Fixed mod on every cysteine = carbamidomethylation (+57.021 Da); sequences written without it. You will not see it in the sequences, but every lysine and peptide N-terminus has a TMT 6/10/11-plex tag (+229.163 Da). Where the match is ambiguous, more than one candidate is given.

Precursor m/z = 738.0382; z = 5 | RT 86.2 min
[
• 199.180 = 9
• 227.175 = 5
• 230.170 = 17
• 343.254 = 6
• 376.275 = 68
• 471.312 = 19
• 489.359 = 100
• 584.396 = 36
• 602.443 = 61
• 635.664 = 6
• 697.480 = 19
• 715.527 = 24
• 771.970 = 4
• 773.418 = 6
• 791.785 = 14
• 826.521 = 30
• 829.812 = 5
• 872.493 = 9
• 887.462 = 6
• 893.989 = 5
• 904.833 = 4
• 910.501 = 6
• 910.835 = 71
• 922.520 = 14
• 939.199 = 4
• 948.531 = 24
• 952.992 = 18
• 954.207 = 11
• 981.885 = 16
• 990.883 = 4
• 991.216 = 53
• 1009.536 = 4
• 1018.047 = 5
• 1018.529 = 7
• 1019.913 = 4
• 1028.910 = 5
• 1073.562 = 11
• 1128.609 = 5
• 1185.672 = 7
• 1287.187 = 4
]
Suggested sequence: LQLLEPFDKWDGKDLEDLQILIK 99%
Formula: C161[13C]16H285N33[15N]4O46; Share of listed intensity explained: 82%; Bonds covered: 16 of 22; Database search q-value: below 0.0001; Source protein: Aconitate hydratase, mitochondrial (Aco2, Q99KI0); Protein's organism: Mus musculus
Peak labels: 376.28 = y(1) | 489.36 = y(2) | 602.44 = y(3) | 715.53 = y(4) | 343.25 = b(1) | 471.31 = b(2) | 584.40 = b(3) | 697.48 = b(4) | 826.52 = b(5) | 1185.67 = b(8) | 771.97 = b(9)^2 | 922.52 = b(11)^2 | 791.79 = b(14)^3 | 872.49 = b(16)^3 | 910.84 = b(17)^3 | 948.53 = b(18)^3 | 991.22 = b(19)^3 | 1028.91 = b(20)^3 | 199.18 = internal LL-CO | 227.18 = internal LL | 230.17 = tag ion

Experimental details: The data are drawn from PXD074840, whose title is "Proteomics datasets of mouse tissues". Source species: Mus musculus. The sample: strain: C57BL/6N; sex: male and female mixed in TMT set. Digestion enzyme: trypsin. Fragmentation: HCD; instrument: Orbitrap Exploris 240.